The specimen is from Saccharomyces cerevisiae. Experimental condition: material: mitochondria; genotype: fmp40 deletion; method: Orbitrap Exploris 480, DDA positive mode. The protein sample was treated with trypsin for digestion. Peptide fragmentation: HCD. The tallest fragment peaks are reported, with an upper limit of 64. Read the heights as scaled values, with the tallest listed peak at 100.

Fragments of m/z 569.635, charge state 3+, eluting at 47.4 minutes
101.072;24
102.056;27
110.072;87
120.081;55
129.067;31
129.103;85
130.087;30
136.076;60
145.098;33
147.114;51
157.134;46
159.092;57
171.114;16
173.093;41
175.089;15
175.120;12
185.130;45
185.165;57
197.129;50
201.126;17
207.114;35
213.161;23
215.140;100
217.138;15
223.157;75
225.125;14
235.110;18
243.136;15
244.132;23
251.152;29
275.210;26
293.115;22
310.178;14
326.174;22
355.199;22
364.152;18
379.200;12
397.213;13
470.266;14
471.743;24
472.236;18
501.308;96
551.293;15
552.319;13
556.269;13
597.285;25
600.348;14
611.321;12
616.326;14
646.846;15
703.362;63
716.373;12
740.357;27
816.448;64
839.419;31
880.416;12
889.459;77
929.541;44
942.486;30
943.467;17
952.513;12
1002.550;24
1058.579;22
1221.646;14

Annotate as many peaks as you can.
215.14: a2 | 501.31: y4 | 129.10: y1-H2O | 816.45: y7 | 703.36: y6 | 136.08: immonium Y | 147.11: y1 | 929.54: y8 | 130.09: y1-NH3 | 102.06: a1 | 275.21: y2 | 244.13: internal-TAA | 326.17: b3-H2O | 1058.58: y9 | 355.20: internal-PEK | 364.15: internal-AYE | 243.14: b2 | 646.85: y11(2+) | 616.33: y5 | 225.13: b2-H2O | 1221.65: y10 | 397.21: b4-H2O | 611.32: y10(2+)

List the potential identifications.
EITAAYEILSDPEKK 0.99

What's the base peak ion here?
m/z 215.140 is due to a2, that is, the first 2 residues (EI), charge 1+, minus CO.

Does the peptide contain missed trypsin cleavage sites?
1, namely after K14.

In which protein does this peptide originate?
DnaJ protein homolog XDJ1 (XDJ1, P39102), residues 56 to 70.

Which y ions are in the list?
y1, y2, y4, y5, y6, y7, y8, y9, y10 and y11.